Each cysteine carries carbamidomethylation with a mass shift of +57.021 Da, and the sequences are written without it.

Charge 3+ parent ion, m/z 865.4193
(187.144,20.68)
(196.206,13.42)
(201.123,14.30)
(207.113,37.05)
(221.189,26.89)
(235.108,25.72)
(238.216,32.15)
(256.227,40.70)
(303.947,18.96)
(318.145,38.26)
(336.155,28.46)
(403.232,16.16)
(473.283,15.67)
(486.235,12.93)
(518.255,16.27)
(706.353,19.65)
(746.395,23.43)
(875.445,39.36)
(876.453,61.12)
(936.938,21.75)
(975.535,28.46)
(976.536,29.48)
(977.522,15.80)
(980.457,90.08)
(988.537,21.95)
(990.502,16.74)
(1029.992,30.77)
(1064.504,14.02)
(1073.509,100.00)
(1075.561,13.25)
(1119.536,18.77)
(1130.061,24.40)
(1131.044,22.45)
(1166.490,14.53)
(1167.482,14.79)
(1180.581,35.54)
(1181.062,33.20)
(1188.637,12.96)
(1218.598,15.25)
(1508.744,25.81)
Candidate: AYTISVSSVEDTMSLLECLGQIR and a sodium ion in place of a proton (+21.982 Da), position not fixed by the fragments 90%
Protein match: Ryanodine receptor 1 (Ryr1, E9PZQ0) | Protein positions: 2142-2164 | Taxon: Mus musculus | Neutral mass: 2593.236 Da
Marked peaks: 473.283 [y4] | 746.395 [y6] | 875.445 [y7] | 988.537 [y8] | 1188.637 [y10] | 936.938 [y16^2] | 980.457 [y17^2] | 1029.992 [y18^2] | 1073.509 [y19^2] | 1130.061 [y20^2] | 1180.581 [y21^2] | 235.108 [b2] | 336.155 [b3] | 1064.504 [y19-H2O^2] | 318.145 [b3-H2O] | 518.255 [b5-H2O] | 207.113 [a2] | 201.123 [internal-IS]

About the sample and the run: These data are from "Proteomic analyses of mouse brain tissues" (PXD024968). This one is from Mus musculus. Digestion: trypsin. Fragmentation was carried out by HCD, with Q Exactive HF as the instrument.